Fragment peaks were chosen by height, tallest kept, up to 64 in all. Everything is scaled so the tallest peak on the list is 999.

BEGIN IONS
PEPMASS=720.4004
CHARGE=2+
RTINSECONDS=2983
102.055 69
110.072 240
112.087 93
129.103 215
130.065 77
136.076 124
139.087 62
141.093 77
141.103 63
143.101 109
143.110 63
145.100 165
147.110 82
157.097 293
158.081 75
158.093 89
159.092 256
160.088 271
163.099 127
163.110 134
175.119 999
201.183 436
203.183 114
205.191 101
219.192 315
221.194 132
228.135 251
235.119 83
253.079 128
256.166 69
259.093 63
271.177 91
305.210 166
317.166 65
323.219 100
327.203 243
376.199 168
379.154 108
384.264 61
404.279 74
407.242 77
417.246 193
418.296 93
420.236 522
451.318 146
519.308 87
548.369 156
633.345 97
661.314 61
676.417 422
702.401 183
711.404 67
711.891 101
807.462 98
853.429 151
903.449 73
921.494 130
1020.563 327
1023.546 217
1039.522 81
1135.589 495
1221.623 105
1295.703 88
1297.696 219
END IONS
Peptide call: (+304.21)-DVNYGWLLR
Confidence in the match: very high
Not ruled out: none
PTMs: an iTRAQ 8-plex tag on the N-terminus
Theoretical neutral mass: 1438.7876 Da
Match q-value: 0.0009
Species: Penaeus vannamei
Peaks accounted for: 112.087 [imm(R-NH3)], 136.076 [imm(Y)], 158.093 [y1-NH3], 159.092 [imm(W)], 175.119 [y1], 271.177 [y2-NH3], 384.264 [y3-NH3], 420.236 [b1], 519.308 [b2], 633.345 [b3], 711.404 [prec-H2O^2+], 711.891 [prec-NH3^2+], 807.462 [y6], 853.429 [b5], 921.494 [y7], 1020.563 [y8], 1039.522 [b6], 1135.589 [b7-NH3]

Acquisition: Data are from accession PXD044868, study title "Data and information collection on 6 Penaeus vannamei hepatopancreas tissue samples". This sample is of Penaeus vannamei origin. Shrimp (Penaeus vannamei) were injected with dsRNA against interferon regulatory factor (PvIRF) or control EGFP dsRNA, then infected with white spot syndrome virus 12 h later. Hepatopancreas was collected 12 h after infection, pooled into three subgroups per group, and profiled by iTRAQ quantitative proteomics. Recorded for this sample: material: hepatopancreas; treatment: white spot syndrome virus infection; time: 12 h post infection. The digest was prepared with trypsin. Acquisition was done on Q Exactive HF.